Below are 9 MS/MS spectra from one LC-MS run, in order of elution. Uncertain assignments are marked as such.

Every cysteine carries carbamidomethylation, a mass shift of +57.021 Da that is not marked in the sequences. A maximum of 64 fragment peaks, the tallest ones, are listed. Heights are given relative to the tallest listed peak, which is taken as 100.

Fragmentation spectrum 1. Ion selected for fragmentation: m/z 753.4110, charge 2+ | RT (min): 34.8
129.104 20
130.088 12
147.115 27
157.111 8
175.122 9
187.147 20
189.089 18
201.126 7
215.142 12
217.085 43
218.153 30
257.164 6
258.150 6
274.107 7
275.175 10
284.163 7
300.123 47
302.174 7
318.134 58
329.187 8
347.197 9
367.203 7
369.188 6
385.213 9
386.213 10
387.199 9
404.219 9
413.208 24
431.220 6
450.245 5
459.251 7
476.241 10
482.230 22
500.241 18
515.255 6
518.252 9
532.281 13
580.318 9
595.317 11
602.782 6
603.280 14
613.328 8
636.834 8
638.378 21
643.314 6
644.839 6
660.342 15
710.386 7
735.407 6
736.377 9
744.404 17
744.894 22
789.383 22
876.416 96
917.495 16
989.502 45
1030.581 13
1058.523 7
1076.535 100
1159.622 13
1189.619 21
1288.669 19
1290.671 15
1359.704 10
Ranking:
1. RPIAYSGTAIEEAK (confidence 90%)
Error: +12.5 ppm | Matched intensity: 24% | Bond coverage: 5 of 13 | Neutral mass: 1504.807 Da
Fragment assignments: 218.153 = y2 | 147.115 = y1 | 744.894 = parent-NH3++ | 129.104 = y1-H2O | 1288.669 = b12 | 744.404 = parent-H2O++ | 917.495 = b9 | 1030.581 = b10 | 1159.622 = b11 | 130.088 = y1-NH3 | 476.241 = y4 | 1359.704 = b13 | 347.197 = y3 | 580.318 = b11++ | 329.187 = y3-H2O | 201.126 = y2-NH3 | 459.251 = b9++ | 644.839 = b12++ | 450.245 = b9-H2O++
Looks chimeric with: SETLSLSEQQEQK, 2+, precursor 753.88. Ions: 217.085 = b2 | 275.175 = y2 | 318.134 = b3 | 404.219 = y3 | 431.220 = b4 | 518.252 = b5 | 532.281 = y4 | 660.342 = y5 | 789.383 = y6 | 876.416 = y7 | 989.502 = y8 | 1076.535 = y9 | 1189.619 = y10 | 1290.671 = y11

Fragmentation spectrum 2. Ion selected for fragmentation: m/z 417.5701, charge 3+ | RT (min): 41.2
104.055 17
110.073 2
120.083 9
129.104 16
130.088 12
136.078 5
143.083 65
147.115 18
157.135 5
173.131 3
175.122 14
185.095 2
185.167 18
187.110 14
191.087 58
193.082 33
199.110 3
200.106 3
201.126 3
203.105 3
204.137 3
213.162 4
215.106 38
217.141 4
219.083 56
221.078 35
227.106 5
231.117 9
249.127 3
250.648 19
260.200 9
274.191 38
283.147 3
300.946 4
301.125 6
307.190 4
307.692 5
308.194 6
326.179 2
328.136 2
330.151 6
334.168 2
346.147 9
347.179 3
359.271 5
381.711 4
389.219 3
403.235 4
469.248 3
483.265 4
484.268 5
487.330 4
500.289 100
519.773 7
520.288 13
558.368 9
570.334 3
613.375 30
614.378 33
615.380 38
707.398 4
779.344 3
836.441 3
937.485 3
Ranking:
1. IVTTEHFYLK (confidence 90%)
Error: +14.2 ppm | Matched intensity: 14% | Bond coverage: 7 of 9 | Neutral mass: 1249.688 Da
Fragment assignments: 185.167 = a2 | 147.115 = y1 | 129.104 = y1-H2O | 130.088 = y1-NH3 | 120.083 = imm. F | 260.200 = y2 | 519.773 = y8++ | 136.078 = imm. Y | 213.162 = b2 | 707.398 = y5 | 937.485 = y7 | 570.334 = y4 | 836.441 = y6 | 469.248 = y7++ | 110.073 = imm. H

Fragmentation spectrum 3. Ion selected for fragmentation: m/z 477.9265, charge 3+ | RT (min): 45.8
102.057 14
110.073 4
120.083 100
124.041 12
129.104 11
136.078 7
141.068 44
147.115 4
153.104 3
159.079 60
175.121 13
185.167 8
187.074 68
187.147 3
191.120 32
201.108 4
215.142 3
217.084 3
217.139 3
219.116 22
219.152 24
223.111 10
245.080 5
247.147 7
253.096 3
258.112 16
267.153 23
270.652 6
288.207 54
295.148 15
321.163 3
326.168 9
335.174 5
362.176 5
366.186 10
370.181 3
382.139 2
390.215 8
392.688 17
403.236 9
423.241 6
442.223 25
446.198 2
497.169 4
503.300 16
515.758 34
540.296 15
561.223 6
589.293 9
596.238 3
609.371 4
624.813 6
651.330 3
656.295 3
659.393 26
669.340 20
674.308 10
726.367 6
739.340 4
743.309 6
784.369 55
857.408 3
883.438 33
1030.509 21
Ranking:
1. DSKDDIVGVLNTR (confidence 90%)
Error: +14.8 ppm | Matched intensity: 9% | Bond coverage: 7 of 12 | Neutral mass: 1430.758 Da
Fragment assignments: 659.393 = y6 | 503.300 = y4 | 175.121 = y1 | 674.308 = b6 | 390.215 = y3 | 561.223 = b5 | 656.295 = b6-H2O | 446.198 = b4
Looks chimeric with: GEAFFVDEHDLR, 3+, precursor 478.90. Ions: 187.074 = b2 | 258.112 = b3 | 288.207 = y2 | 403.236 = y3 | 540.296 = y4 | 669.340 = y5 | 784.369 = y6 | 883.438 = y7 | 1030.509 = y8

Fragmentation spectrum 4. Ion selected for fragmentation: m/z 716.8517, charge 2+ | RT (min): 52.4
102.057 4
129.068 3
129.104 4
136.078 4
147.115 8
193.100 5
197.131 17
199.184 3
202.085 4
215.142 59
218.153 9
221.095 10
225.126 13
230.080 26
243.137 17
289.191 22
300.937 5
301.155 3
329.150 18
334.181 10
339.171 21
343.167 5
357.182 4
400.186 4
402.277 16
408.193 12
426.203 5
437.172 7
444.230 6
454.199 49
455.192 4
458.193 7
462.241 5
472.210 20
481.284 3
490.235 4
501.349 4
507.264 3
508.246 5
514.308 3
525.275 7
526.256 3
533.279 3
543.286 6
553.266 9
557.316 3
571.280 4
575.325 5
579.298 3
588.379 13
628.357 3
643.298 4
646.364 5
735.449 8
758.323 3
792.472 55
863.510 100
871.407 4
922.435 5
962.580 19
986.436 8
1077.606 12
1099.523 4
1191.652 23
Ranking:
1. GYLIDLDGTM(+15.99)YR (confidence 90%)
Error: +12.9 ppm | Matched intensity: 8% | Bond coverage: 6 of 11 | Neutral mass: 1431.689 Da
Fragment assignments: 334.181 = b3 | 221.095 = b2 | 986.436 = y8 | 193.100 = a2 | 922.435 = y8-CH4SO | 871.407 = y7 | 136.078 = imm. Y | 643.298 = y5 | 1099.523 = y9 | 579.298 = y5-CH4SO | 758.323 = y6
Looks chimeric with: EINDVAGFSVIAAK, 2+, precursor 717.40. Ions: 147.115 = y1 | 218.153 = y2 | 243.137 = b2 | 289.191 = y3 | 357.182 = b3 | 402.277 = y4 | 472.210 = b4 | 501.349 = y5 | 571.280 = b5 | 588.379 = y6 | 735.449 = y7 | 792.472 = y8 | 863.510 = y9 | 962.580 = y10 | 1077.606 = y11 | 1191.652 = y12

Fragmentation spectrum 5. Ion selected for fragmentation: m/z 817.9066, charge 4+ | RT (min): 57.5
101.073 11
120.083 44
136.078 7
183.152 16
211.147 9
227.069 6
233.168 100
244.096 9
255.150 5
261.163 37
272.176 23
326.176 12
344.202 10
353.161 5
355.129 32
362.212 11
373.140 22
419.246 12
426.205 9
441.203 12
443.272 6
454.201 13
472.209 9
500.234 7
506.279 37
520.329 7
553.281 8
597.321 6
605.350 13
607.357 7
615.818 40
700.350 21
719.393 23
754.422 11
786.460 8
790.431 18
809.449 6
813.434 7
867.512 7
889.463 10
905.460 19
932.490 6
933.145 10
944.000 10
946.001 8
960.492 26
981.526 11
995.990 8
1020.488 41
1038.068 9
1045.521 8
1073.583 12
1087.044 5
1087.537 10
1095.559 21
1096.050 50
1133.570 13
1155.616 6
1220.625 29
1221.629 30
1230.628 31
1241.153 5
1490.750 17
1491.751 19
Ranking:
1. EDQVMGEGNYALAGHNMIDKDLLFSPLYK (confidence 90%)
Error: +12.0 ppm | Matched intensity: 23% | Bond coverage: 11 of 28 | Neutral mass: 3267.597 Da
Fragment assignments: 120.083 = imm. F | 355.129 = b3-H2O | 373.140 = b3 | 454.201 = b4-H2O | 1073.583 = y19++ | 754.422 = y6 | 981.526 = y17++ | 101.073 = imm. Q | 889.463 = y24+++ | 933.145 = y25+++ | 244.096 = GEG internal | 1038.068 = y18++ | 472.209 = b4 | 946.001 = y16++ | 136.078 = imm. Y | 520.329 = y4 | 867.512 = y7 | 607.357 = y5 | 227.069 = b2-H2O
Looks chimeric with: FITVTNHFPYPLDDANVSFPR, 3+, precursor 817.42. Ions: 261.163 = b2 | 272.176 = y2 | 362.212 = b3 | 419.246 = y3 | 506.279 = y4 | 605.350 = y5 | 719.393 = y6 | 790.431 = y7 | 813.434 = b7 | 905.460 = y8 | 1020.488 = y9 | 1133.570 = y10 | 1220.625 = b10 | 1230.628 = y11 | 1490.750 = y13

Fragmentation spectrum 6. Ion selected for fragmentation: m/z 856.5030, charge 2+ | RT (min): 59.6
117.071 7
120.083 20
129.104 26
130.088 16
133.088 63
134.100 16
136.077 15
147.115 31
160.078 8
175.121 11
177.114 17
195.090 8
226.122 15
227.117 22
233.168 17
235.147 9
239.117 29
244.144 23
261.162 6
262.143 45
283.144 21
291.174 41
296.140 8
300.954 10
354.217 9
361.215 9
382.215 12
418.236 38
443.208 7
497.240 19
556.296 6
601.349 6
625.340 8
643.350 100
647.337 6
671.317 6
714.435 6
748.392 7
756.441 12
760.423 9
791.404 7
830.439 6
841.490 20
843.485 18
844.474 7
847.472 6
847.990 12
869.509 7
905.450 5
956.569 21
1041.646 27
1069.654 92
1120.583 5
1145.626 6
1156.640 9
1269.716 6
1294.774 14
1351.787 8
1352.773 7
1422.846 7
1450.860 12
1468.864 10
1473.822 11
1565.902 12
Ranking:
1. SRPFLLELLPQGVDK (confidence 99%)
Error: +14.4 ppm | Matched intensity: 60% | Bond coverage: 10 of 14 | Neutral mass: 1710.991 Da
Fragment assignments: 643.350 = y6 | 1069.654 = b9 | 262.143 = y2 | 418.236 = y4 | 147.115 = y1 | 129.104 = y1-H2O | 244.144 = b2 | 227.117 = b2-NH3 | 956.569 = b8 | 283.144 = PQG internal | 120.083 = imm. F | 497.240 = PQGVD internal | 843.485 = b7 | 233.168 = FL-CO internal | 130.088 = y1-NH3 | 226.122 = PQ internal | 1294.774 = b11 | 1565.902 = b14 | 382.215 = PQGV internal | 847.990 = parent-NH3++ | 756.441 = y7 | 1450.860 = b13 | 1468.864 = y13 | 361.215 = y3 | 1351.787 = b12 | 625.340 = y6-H2O | 261.162 = FL internal | 601.349 = b5 | 714.435 = b6

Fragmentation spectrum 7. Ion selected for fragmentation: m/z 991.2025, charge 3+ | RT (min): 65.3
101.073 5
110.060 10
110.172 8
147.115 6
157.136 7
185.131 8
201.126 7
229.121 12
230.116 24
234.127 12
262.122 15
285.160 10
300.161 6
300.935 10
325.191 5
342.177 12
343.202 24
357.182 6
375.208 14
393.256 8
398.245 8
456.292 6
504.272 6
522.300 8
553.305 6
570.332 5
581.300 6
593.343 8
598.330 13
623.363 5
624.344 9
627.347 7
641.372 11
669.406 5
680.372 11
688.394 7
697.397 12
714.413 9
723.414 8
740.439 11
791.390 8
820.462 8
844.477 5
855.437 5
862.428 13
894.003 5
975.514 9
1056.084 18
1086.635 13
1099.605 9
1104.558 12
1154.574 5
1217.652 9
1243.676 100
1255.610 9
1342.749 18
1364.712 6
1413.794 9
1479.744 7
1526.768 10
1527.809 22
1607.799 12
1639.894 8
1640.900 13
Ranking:
1. DLLNGNFSPNLFPNSLISAKDPEDLLK (confidence 60%)
Neutral mass: 2970.586 Da
Fragment assignments: 1056.084 = y19++ | 1640.900 = y15 isotope | 229.121 = b2 | 1099.605 = y20++ | 714.413 = y6 | 1639.894 = y15 | 820.462 = y15++ | 201.126 = a2 | 147.115 = y1 | 894.003 = y16++
Looks chimeric with: NFLGADFLELATDEEAVK, 2+, precursor 991.51. Ions: 262.122 = b2 | 375.208 = b3 | 791.390 = y7 | 862.428 = y8 | 975.514 = y9 | 1104.558 = y10 | 1364.712 = y12 | 1479.744 = y13 | 1607.799 = y15

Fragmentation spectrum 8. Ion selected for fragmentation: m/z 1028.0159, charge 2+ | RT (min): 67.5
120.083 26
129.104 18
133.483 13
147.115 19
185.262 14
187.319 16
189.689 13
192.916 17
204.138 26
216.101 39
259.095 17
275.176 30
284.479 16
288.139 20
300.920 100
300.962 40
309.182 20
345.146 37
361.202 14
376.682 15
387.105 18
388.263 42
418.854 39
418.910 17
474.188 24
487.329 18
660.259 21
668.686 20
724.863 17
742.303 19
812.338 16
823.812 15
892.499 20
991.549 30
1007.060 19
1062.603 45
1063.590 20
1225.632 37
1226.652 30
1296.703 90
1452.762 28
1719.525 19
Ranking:
1. TNEEEGVAYAVEEFVLAGK (confidence 99%)
Error: +16.0 ppm | Matched intensity: 48% | Bond coverage: 13 of 18 | Neutral mass: 2054.017 Da
Fragment assignments: 1296.703 = y12 | 1062.603 = y10 | 388.263 = y4 | 216.101 = b2 | 345.146 = b3 | 275.176 = y3 | 991.549 = y9 | 120.083 = imm. F | 204.138 = y2 | 474.188 = b4 | 660.259 = b6 | 892.499 = y8 | 742.303 = b7-NH3 | 147.115 = y1 | 487.329 = y5 | 129.104 = y1-H2O | 259.095 = EE internal | 812.338 = b8-H2O

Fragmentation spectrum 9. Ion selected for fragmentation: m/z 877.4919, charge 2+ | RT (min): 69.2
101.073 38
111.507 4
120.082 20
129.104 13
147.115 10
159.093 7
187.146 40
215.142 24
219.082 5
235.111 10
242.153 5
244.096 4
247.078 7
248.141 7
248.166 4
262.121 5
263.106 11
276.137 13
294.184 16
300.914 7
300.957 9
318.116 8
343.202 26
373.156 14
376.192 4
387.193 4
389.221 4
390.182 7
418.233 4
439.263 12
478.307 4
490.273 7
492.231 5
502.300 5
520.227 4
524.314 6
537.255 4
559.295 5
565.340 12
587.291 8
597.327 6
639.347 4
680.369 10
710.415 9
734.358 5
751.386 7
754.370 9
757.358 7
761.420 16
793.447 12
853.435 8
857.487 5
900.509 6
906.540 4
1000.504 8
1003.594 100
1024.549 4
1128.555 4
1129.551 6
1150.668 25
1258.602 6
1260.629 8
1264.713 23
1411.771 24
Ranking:
1. TLQFNFPILDSAIFK (confidence 99%)
Error: +13.8 ppm | Matched intensity: 72% | Bond coverage: 12 of 14 | Neutral mass: 1752.969 Da
Fragment assignments: 1003.594 = y9 | 187.146 = a2 | 101.073 = imm. Q | 343.202 = b3 | 1150.668 = y10 | 215.142 = b2 | 1411.771 = y12 | 1264.713 = y11 | 120.082 = imm. F | 294.184 = y2 | 761.420 = y13-H2O++ | 129.104 = y1-H2O | 276.137 = QF internal | 565.340 = y5 | 793.447 = y7 | 439.263 = PILD internal | 680.369 = y6 | 147.115 = y1 | 587.291 = b5-NH3 | 248.141 = QF-CO internal | 751.386 = b6 | 390.182 = QFN internal | 490.273 = b4 | 597.327 = PILDSA internal | 262.121 = FN internal | 242.153 = LQ internal | 502.300 = y9++ | 734.358 = b6-NH3 | 537.255 = QFNF internal | 387.193 = LDSA internal | 389.221 = LQF internal | 906.540 = y8 | 478.307 = y4

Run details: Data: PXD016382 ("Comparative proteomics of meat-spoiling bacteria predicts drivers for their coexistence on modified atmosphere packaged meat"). Recorded for this sample: material: bacterial cells; medium: meat simulation medium; time: exponential growth phase. The protein sample was treated with trypsin for digestion. Spectra were recorded on Q Exactive HF-X using HCD fragmentation.